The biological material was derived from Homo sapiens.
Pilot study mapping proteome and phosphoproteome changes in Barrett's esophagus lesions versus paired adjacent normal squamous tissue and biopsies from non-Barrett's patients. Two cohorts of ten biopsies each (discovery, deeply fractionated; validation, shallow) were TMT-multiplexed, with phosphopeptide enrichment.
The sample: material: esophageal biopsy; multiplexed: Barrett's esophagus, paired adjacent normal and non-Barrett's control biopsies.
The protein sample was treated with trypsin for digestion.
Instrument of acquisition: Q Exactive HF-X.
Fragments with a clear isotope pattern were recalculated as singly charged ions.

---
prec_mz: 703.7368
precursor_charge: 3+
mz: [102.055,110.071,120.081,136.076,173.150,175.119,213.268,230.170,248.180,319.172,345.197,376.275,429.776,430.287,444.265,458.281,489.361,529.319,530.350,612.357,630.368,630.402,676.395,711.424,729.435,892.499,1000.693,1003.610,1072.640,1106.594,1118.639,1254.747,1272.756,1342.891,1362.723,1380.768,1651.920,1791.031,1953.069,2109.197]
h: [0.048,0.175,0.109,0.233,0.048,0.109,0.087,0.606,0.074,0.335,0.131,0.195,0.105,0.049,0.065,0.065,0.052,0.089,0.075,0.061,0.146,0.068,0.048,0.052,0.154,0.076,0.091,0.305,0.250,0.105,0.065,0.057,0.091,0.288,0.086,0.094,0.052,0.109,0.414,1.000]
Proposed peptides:
* [TMT6plex]-DLATVYVDVLK[TMT6plex]DSGR (firm, 99%)
Modifications: a TMT 6/10/11-plex tag on the N-terminus and a TMT 6/10/11-plex tag on K11; Chemical formula: C88[13C]8H159N21[15N]2O29; Share of listed intensity explained: 62%; Bond coverage: 10 of 14; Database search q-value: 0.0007; Source protein: Apolipoprotein A-I (APOA1, P02647); Neutral mass: 2108.189 Da; Order taken from the database: V9-D12, S13-G14
Peaks accounted for: 136.076 = imm Y | 175.119 = y1 | 230.170 = cleaved tag | 319.172 = y3 | 345.197 = b1 | 430.287 = a2 | 444.265 = y6-NH3 2+ | 458.281 = b2 | 529.319 = b3 | 612.357 = b4-H2O | 630.368 = b4 | 711.424 = b5-H2O | 729.435 = b5 | 892.499 = b6 | 1003.610 = y7 | 1106.594 = b8 | 1118.639 = y8 | 1380.768 = y10 | 1651.920 = y13 | 1791.031 = b12 | 2109.197 = parent